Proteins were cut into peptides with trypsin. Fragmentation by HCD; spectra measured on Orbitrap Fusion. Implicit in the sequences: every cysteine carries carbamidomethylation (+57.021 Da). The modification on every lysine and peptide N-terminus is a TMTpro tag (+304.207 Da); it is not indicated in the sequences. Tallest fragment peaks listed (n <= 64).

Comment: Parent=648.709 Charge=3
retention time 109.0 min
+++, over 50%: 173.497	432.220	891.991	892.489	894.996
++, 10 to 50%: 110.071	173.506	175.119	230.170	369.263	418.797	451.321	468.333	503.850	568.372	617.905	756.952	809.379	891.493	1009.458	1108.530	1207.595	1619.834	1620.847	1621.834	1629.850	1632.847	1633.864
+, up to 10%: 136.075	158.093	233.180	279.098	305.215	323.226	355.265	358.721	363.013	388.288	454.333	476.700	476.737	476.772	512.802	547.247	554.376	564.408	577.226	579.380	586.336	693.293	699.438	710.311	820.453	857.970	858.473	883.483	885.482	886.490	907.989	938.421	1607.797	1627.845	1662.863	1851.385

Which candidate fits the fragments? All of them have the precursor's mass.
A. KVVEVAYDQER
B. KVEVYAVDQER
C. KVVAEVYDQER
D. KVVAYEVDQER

C
Count the b and y ions that match: 14 for A, 10 for B, 17 for C and 14 for D.

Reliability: near certain
Peaks accounted for: 136.08 is immonium Y; 158.09 is y(1)-NH3; 175.12 is y(1); 305.22 is cleaved tag; 369.26 is b(1)++; 418.80 is b(2)++; 432.22 is y(3); 468.33 is b(3)++; 503.85 is b(4)++; 547.25 is y(4); 568.37 is b(5)++; 617.91 is b(6)++; 699.44 is b(7)++; 710.31 is y(5); 756.95 is b(8)++; 809.38 is y(6); 938.42 is y(7); 1009.46 is y(8); 1108.53 is y(9); 1207.60 is y(10)